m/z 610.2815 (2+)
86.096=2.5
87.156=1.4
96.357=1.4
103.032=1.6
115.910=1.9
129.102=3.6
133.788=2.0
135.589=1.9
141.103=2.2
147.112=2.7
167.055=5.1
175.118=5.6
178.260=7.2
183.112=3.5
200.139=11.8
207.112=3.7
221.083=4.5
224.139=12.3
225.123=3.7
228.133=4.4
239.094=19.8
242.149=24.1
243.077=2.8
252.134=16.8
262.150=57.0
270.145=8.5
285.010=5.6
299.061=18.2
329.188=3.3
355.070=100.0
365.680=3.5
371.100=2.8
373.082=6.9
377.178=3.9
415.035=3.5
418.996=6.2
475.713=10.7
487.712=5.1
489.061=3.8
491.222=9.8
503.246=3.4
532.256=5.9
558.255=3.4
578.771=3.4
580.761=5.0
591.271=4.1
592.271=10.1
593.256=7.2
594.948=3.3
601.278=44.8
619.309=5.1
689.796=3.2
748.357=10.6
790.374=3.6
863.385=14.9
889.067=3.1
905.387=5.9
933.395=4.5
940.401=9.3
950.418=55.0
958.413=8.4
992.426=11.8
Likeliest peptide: unknown

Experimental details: The sample: organism: Saccharomyces cerevisiae. The proteins underwent trypsin digestion. Fragmented using HCD.